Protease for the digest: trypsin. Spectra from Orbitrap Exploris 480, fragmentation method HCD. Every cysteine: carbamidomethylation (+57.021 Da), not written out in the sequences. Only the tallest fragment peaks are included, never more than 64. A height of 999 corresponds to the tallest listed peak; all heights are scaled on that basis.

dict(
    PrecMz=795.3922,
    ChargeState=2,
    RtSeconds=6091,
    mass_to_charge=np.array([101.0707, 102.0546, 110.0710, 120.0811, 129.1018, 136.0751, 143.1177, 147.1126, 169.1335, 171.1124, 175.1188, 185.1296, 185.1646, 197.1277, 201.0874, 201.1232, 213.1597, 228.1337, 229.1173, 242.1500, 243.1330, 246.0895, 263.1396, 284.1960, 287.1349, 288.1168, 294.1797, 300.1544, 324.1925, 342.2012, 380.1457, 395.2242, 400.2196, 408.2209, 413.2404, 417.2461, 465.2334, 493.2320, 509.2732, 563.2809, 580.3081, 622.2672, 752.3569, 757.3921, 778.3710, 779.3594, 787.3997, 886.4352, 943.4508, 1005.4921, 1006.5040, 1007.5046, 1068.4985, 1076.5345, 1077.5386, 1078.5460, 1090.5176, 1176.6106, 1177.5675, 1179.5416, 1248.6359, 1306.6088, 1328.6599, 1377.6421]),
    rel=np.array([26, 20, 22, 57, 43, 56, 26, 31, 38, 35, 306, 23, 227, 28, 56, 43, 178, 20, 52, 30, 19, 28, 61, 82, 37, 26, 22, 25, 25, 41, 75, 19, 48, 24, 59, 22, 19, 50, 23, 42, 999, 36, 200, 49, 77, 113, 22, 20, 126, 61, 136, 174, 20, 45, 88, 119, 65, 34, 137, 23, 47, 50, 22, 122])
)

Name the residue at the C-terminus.
K = lysine.

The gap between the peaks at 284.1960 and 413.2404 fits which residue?
Spacing 129.0444 -> glutamate (E), residue mass 129.0426.

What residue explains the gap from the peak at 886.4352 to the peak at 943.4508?
The spacing comes out at 57.0156. That corresponds to glycine (G), residue mass 57.0215.

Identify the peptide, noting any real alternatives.
IVAESFGETFTNFK
ID confidence: firm

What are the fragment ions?
- y1 +K, 147.1126
- y2 +F, 294.1797
- y3 +N, 408.2209
- y4 +T, 509.2732
- y6 +TF, 757.3921
- y7 +E, 886.4352
- y8 +G, 943.4508
- y9 +F, 1090.5176
- y10 +S, 1177.5675
- y11 +E, 1306.6088
- y12 +A, 1377.6421
- b2 +IV, 213.1597
- b3 +A, 284.1960
- b4 +E, 413.2404
- y1-H2O, 129.1018
- b4-H2O, 395.2242
- a2, 185.1646
- internal-AES, 288.1168
- internal-VAE, 300.1544
- E immonium, 102.0546
- F immonium, 120.0811

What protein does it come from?
Solute-binding component of ABC transporter (RL0542, Q1MLW7, Rhizobium johnstonii), residues 41 to 54; it is shared, with other genes numbering 12.

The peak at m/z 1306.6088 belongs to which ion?
m/z 1306.6088 is due to y11, that is, the last 11 residues (ESFGETFTNFK), charge 1+.

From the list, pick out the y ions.
y1, y2, y3, y4, y6, y7, y8, y9, y10, y11 and y12.

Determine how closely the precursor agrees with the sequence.
That is an error of -4.7 ppm, since the calculated m/z is 795.3959.